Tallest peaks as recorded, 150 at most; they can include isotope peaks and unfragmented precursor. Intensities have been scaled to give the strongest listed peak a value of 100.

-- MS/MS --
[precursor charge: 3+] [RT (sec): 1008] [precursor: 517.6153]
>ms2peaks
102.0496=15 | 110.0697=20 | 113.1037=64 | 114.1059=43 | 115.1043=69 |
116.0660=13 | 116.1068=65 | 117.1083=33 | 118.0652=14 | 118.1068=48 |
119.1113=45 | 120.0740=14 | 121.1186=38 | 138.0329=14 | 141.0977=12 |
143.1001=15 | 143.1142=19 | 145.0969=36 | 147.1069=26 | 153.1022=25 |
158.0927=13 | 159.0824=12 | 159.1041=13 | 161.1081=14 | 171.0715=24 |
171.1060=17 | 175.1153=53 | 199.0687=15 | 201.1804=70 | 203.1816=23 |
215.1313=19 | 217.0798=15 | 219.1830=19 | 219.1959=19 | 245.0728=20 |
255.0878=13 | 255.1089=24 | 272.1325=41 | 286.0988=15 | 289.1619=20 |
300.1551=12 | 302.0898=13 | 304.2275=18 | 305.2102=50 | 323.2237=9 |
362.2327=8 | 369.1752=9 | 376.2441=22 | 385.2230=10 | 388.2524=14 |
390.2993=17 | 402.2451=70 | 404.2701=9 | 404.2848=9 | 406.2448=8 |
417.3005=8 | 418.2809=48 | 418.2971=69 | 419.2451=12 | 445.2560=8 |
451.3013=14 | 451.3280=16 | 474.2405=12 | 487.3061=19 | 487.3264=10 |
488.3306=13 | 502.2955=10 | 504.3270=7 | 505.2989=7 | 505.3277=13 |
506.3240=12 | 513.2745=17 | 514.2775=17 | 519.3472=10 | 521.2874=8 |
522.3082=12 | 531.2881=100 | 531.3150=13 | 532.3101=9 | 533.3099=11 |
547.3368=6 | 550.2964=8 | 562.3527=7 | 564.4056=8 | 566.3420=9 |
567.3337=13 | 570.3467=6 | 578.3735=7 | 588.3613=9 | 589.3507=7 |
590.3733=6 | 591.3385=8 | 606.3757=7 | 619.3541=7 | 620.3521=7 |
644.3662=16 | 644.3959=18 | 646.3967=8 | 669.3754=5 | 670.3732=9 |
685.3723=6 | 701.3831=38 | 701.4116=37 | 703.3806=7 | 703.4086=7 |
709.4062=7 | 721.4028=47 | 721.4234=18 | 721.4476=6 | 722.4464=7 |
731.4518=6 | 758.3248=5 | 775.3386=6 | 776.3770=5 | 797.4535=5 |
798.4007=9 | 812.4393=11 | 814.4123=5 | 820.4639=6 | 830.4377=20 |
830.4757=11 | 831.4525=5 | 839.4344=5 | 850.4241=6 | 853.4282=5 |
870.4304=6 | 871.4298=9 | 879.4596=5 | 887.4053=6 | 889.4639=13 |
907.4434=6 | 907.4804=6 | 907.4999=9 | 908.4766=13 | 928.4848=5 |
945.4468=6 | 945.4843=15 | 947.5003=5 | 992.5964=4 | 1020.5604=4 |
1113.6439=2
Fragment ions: y4 at 531.29 | y3 at 402.25 | tag reporter at 115.10 | b1 at 418.30 | tag reporter at 116.11 | tag reporter at 113.10 | intact tag at 305.21 | tag reporter at 118.11 | b4 at 721.40 | tag reporter at 119.11 | tag reporter at 114.11 | y2-NH3 at 272.13 | tag reporter at 121.12 | tag reporter at 117.11 | y7 at 830.44 | y2 at 289.16 | a1 at 390.30 | y4-H2O at 513.27 | y5 at 644.37 | b6-H2O at 889.46 | y1-NH3 at 158.09 | b2 at 505.33 | internal-EGL at 300.16 | y3-NH3 at 385.22 | b3-H2O at 588.36 | b3 at 606.38
Possible identities:
1. [iTRAQ8plex]-LSTDEGLEINR | 0.99
Mods: an iTRAQ 8-plex tag on the N-terminus; Mass error: -0.9 ppm; Intensity explained: 39%; Bond coverage: 8 of 10; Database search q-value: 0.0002; Neutral mass: 1549.824 Da

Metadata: The biological source of the sample is Arachis hypogaea. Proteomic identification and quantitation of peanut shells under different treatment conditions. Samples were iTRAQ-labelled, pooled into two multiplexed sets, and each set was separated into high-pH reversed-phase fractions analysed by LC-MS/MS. Proteins were cut into peptides with trypsin. Acquisition was done on TripleTOF 5600.